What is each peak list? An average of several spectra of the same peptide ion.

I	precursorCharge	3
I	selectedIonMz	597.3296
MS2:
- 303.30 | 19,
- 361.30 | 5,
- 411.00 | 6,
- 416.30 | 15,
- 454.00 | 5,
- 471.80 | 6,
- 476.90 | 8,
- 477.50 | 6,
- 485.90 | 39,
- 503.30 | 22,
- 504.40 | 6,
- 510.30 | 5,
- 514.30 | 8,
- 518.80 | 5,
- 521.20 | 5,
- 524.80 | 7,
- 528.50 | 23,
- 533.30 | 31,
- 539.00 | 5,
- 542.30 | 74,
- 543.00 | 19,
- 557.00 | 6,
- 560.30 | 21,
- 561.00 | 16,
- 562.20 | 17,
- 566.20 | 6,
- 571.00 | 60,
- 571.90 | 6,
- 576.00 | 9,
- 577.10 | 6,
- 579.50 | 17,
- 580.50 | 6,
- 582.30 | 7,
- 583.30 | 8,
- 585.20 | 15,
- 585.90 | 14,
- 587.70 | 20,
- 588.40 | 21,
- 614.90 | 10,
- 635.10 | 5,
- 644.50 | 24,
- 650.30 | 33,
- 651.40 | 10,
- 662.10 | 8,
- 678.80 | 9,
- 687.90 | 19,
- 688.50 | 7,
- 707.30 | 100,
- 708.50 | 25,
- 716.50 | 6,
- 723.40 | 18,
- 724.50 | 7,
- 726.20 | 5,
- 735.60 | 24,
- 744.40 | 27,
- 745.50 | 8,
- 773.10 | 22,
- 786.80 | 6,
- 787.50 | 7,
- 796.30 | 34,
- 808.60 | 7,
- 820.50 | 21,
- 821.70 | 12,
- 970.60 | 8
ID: AQGM(ox)RPVTLIGFSLGAR
Estimated probability: 0.99
Could also be: none in contention
Modifications: oxidation on M4 | Formula: C78H132N24O22S | Monoisotopic mass: 1788.9669 Da | Protein match: Uncharacterized membrane protein C6F6.13c (SPAC607.08c, Q9US10) | Species: Schizosaccharomyces pombe | Order not shown by the fragments: A1-Q2, G3-R5, P6-L9
Annotated peaks: 707.30 = y7, 542.30 = b10(2+), 571.00 = b11(2+), 485.90 = b9(2+), 796.30 = y15(2+), 650.30 = y6, 533.30 = b10-18(2+), 744.40 = b14(2+), 735.60 = b14-18(2+), 644.50 = b12(2+), 773.10 = b15(2+), 503.30 = y5, 560.30 = b5, 820.50 = y8, 687.90 = b13(2+), 303.30 = y3, 416.30 = y4, 651.40 = y6+i, 476.90 = b9-18(2+), 970.60 = b9, 808.60 = b16(2+), 504.40 = y5+i, 411.00 = y8(2+)

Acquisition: The sample material stems from Schizosaccharomyces pombe. Fragmented by CID. The fragment scans are low resolution (about ±0.5 m/z).